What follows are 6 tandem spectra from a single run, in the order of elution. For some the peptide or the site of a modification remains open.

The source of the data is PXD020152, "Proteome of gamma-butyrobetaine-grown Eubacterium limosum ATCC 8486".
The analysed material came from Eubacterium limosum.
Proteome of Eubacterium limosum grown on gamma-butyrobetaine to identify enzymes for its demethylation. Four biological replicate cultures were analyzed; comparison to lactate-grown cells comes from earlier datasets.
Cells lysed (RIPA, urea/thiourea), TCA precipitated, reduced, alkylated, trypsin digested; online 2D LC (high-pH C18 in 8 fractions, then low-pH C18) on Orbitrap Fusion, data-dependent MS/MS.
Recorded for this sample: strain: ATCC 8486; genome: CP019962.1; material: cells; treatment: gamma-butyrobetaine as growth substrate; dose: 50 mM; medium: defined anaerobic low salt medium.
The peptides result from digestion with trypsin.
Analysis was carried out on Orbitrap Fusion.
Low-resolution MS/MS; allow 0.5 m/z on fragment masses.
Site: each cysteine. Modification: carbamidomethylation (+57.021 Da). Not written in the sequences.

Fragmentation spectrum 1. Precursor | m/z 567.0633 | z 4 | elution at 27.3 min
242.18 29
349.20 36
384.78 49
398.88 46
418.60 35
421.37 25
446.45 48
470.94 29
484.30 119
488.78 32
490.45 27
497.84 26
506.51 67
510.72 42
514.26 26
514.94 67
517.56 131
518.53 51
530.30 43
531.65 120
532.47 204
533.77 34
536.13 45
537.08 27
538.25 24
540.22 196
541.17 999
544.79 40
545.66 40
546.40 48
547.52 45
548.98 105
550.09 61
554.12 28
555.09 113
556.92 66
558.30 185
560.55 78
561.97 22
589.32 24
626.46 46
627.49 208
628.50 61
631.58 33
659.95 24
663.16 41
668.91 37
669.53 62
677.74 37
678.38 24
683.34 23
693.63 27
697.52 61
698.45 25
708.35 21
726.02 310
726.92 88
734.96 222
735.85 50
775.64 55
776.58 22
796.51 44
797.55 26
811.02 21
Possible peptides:
* LKEIAAAVNTPLVLHGGSSSGDK with an M+1 precursor [0.90]
Modifications: none
Calculated mass: 2263.2172 Da
Bonds covered: 7 of 22
Precursor neutral mass: 2264.224 Da (M+1 peak)
Fragment assignments:
ion	m/z
y_17-H2O 3+	541.17
y_15-H2O 2+	726.02
y_15 2+	734.96
y_13 2+	627.49
b_4	484.30
b_11 2+	555.09
b_7	697.52
b_6	626.46
b_8	796.51
b_2	242.18
b_8 13C	797.55
b_7 13C	698.45

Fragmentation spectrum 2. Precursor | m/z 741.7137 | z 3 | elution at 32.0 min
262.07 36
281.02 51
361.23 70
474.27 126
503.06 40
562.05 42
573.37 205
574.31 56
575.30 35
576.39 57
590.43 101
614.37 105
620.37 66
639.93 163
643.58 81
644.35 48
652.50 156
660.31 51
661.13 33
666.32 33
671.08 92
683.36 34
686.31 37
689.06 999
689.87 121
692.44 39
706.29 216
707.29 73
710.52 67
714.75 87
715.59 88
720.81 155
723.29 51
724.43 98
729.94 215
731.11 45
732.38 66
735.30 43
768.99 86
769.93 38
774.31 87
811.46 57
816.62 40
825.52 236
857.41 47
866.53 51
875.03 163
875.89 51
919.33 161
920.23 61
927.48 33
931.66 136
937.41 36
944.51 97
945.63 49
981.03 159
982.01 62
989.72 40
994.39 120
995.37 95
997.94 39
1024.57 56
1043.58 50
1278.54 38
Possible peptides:
* QEGFNQTNPYVSNGIVIVSR with an M+1 precursor [0.99]
Modifications: none
Calculated mass: 2221.1127 Da
Bonds covered: 11 of 19
Precursor neutral mass: 2222.119 Da (M+1 peak)
Fragment assignments:
ion	m/z
b_15 2+	825.52
y_5	573.37
b_16 2+	875.03
b_11 2+	639.93
b_8	919.33
b_18 2+	981.03
y_12 2+	652.50
b_17 2+	931.66
y_4	474.27
b_10 2+	590.43
y_9	944.51
b_14 2+	768.99
y_12-H2O 2+	643.58
y_3	361.23
b_8 13C	920.23
b_5	576.39
b_19 2+	1024.57
y_5 13C	574.31
y_10	1043.58
y_9 13C	945.63
y_8	857.41
b_11	1278.54
y_2	262.07
b_12 2+	683.36
y_9-NH3	927.48

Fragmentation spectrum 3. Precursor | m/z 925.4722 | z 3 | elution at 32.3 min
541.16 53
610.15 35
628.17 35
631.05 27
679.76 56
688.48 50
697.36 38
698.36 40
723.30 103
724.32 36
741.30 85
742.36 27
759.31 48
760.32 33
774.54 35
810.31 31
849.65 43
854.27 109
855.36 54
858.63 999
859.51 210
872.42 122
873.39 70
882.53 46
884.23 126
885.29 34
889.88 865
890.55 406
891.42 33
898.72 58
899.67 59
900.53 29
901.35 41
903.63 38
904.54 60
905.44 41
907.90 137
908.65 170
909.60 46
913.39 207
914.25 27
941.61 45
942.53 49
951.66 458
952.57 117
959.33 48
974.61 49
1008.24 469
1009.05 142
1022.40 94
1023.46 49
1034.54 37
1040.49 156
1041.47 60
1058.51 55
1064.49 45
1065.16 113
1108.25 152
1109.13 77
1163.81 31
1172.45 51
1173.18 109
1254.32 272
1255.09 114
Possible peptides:
* EHYESILSVPAGDDIISHIHTVANR with an M+1 precursor [0.99]
Modifications: none
Calculated mass: 2772.3831 Da
Bonds covered: 10 of 24
Precursor neutral mass: 2773.395 Da (M+1 peak)
Fragment assignments:
ion	m/z
y_16 2+	858.63
y_19 2+	1008.24
y_18 2+	951.66
y_23 2+	1254.32
b_9-H2O	1040.49
y_21 2+	1108.25
y_17 2+	907.90
b_7	872.42
b_7-H2O	854.27
b_6-H2O	741.30
b_7 13C	873.39
b_9-H2O 13C	1041.47
b_9	1058.51
b_7-H2O 13C	855.36
b_4-H2O	541.16
y_12 2+	688.48
b_6	759.31
b_8	959.33
y_6	697.36
y_9	1034.54
y_14 2+	774.54
b_6-H2O 13C	742.36

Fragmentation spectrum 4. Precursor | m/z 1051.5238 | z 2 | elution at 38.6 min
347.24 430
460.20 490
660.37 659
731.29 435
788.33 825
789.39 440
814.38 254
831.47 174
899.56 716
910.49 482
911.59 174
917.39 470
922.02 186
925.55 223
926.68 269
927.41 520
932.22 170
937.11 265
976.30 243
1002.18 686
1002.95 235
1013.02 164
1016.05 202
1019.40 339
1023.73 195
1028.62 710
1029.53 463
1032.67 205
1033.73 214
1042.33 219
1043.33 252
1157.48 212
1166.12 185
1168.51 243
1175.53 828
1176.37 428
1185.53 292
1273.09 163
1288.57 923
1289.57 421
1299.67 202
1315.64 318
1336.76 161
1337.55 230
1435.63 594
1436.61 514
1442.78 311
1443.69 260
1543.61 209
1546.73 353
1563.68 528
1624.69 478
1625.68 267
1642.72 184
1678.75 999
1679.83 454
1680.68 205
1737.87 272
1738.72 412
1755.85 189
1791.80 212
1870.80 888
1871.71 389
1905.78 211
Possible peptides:
* VPNIDQFIEEEGATVLN[Deamidated]GR [0.98]
Modifications: deamidation on N17
Calculated mass: 2101.0328 Da
Bonds covered: 16 of 18
Precursor neutral mass: 2101.033 Da
Fragment assignments:
ion	m/z
y_15	1678.75
y_12	1288.57
b_17	1870.80
y_11	1175.53
y_8	788.33
y_18 2+	1002.18
y_6	660.37
y_13	1435.63
y_14	1563.68
b_8	927.41
y_13 13C	1436.61
y_4	460.20
b_8-NH3	910.49
b_15-H2O	1624.69
y_9	917.39
y_15 13C	1679.83
y_8 13C	789.39
y_7	731.29
y_3	347.24
y_11 13C	1176.37
y_12 13C	1289.57
b_17 13C	1871.71
b_10	1185.53
b_16-H2O	1737.87
b_7	814.38
b_10-NH3	1168.51
precursor-H2O 2+	1042.33
y_11-H2O or a_10	1157.48
y_16	1791.80
y_17	1905.78
b_14	1543.61
b_16	1755.85
b_15	1642.72
b_8-NH3 13C	911.59

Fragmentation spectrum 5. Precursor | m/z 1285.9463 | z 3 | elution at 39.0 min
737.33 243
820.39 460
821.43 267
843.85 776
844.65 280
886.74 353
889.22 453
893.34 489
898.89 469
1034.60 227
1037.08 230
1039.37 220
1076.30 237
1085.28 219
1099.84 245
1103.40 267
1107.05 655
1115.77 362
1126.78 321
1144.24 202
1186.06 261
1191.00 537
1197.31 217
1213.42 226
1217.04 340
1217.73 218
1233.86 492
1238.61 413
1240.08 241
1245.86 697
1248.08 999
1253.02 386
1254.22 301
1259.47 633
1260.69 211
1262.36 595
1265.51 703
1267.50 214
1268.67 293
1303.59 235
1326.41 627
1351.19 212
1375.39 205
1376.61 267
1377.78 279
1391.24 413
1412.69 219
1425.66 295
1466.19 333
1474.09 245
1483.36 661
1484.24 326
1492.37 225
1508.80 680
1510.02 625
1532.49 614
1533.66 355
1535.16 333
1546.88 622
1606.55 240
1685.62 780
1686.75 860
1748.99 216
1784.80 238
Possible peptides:
* NASVSQGFVDAGAAFDDEQCVPVLNDLTIDGDTATLK with an M+2 precursor [0.50]
* NASVSQGFVDAGAAFDDEQCVPVLN[Deamidated]DLTIDGDTATLK with an M+1 precursor [0.25]
* NASVSQGFVDAGAAFDDEQ[Deamidated]CVPVLNDLTIDGDTATLK with an M+1 precursor [0.10]
A deamidated peptide is hard to tell from a heavier isotope of the unmodified one.
Precursor neutral mass: 3854.817 Da (M+2 peak)
Fragment assignments, assuming the first:
ion	m/z
y_16 13C	1686.75
y_16	1685.62
y_29 2+	1532.49
y_12	1262.36
y_8	820.39
y_22 2+	1217.04
y_27 2+	1425.66
y_13 13C	1377.78
y_13	1376.61
y_8 13C	821.43
y_17	1784.80
b_11	1076.30
y_19 2+	1037.08
b_21 2+	1085.28

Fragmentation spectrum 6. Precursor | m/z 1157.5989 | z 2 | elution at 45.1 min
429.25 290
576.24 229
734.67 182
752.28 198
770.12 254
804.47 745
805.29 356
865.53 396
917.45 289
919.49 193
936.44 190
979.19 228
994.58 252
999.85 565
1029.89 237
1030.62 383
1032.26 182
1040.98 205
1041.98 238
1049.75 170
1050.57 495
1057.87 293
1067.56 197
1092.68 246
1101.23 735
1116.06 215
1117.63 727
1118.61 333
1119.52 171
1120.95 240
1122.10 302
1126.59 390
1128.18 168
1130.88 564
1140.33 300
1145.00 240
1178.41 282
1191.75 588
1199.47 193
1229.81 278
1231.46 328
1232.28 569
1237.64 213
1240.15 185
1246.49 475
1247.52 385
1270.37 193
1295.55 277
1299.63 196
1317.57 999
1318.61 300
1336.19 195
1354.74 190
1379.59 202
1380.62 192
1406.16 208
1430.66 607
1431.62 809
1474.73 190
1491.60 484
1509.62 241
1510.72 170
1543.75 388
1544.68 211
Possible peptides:
* ITTPEDLIIAESLIDLFSGEH with an M+1 precursor [0.99]
Modifications: none
Calculated mass: 2312.1788 Da
Bonds covered: 11 of 20
Precursor neutral mass: 2313.183 Da (M+1 peak)
Fragment assignments:
ion	m/z
y_12	1317.57
y_7	804.47
y_10	1117.63
y_13	1430.66
y_18 2+	999.85
y_11	1246.49
b_8-H2O	865.53
y_14	1543.75
y_11 13C	1247.52
y_9	1030.62
y_7 13C	805.29
y_10 13C	1118.61
y_12 13C	1318.61
y_4	429.25
y_8	917.45
b_7	770.12
b_14	1509.62
y_5	576.24
y_14 13C	1544.68
b_7-H2O	752.28
b_10	1067.56
y_12-H2O	1299.63
b_14 13C	1510.72